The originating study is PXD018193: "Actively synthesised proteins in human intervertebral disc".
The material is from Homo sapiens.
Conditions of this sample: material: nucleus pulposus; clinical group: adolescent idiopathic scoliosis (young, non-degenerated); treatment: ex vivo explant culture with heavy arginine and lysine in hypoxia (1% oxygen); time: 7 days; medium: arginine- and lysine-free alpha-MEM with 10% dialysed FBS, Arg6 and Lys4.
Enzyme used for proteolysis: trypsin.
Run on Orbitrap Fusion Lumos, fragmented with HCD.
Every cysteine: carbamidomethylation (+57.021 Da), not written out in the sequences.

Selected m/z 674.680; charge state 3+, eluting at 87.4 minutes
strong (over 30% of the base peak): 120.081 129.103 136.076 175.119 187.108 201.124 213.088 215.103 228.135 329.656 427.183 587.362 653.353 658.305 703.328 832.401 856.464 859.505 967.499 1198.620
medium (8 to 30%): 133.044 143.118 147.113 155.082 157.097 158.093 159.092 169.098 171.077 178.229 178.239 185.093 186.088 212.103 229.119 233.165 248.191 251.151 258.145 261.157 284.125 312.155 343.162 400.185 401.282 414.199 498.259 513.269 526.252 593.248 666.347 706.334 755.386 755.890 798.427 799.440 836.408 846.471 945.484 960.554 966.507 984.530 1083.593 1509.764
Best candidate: VDINAPDVDVQGPDWHLK(+4)
Match confidence: 99%
Alternatives: none close
Modified residues: a SILAC label on K18
Chemical formula: C90H132[2H]4N24O29
Organism: Homo sapiens
Stretches of unproven order: V1-D2, I3-A5, P6-V8, P13-D14, H16-K18
Fragment assignments: 427.183 (int PDVD) | 856.464 (y7) | 967.499 (y8-17) | 215.103 (b2) | 187.108 (a2) | 587.362 (y4) | 1198.620 (y10) | 799.440 (y6) | 1083.593 (y9) | 159.092 (imm. W) | 312.155 (int PDV) | 343.162 (int DIN) | 401.282 (y3) | 513.269 (b5) | 966.507 (y8-18) | 414.199 (int DINA) | 755.890 (y13(2+) iso1) | 984.530 (y8) | 755.386 (y13(2+)) | 526.252 (int PDVDV) | 284.125 (int APD) | 1509.764 (y13) | 400.185 (int DVQG)